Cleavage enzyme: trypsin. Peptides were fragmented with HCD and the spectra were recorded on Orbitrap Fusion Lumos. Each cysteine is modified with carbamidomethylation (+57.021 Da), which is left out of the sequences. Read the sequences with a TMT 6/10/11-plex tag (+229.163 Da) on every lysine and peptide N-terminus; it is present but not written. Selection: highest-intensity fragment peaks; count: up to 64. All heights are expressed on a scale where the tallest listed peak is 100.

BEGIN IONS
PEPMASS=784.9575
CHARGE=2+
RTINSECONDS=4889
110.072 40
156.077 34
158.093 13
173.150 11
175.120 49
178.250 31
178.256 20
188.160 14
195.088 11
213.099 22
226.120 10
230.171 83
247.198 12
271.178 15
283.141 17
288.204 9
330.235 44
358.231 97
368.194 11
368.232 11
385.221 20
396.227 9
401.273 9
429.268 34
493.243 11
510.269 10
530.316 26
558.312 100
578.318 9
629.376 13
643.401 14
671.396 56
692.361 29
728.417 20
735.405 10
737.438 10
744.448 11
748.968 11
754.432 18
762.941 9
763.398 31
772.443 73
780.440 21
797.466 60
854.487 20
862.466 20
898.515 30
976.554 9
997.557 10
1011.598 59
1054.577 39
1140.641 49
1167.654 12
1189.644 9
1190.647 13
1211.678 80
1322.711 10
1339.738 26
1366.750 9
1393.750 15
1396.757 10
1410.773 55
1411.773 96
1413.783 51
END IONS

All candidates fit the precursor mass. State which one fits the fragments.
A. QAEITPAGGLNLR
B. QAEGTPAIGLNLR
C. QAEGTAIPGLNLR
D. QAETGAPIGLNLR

QAEITPAGGLNLR, listed as A. Series b and y, matched ions: 16 for A, 11 for B, 11 for C and 11 for D.

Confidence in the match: secure
Ion assignments: y1 +R at 175.12, y2 +L at 288.20, y6 at 629.38, y8 +PA at 797.47, y9 +T at 898.52, y10 +I at 1011.60, y11 +E at 1140.64, y12 +A at 1211.68, b1 +Q at 358.23, b2 +A at 429.27, b3 +E at 558.31, b4 +I at 671.40, b5 +T at 772.44, b8 +PAG at 997.56, b9 +G at 1054.58, b10 +L at 1167.65, y1-NH3 at 158.09, y2-NH3 at 271.18, y3-NH3 at 385.22, y8-NH3 at 780.44, b5-H2O at 754.43, a1 at 330.24, a2 at 401.27, a3 at 530.32, a4 at 643.40, a5 at 744.45, internal-PAG at 226.12, internal-PAGG at 283.14, internal-PAGGL at 396.23, internal-PAGGLN at 510.27, whole tag at 230.17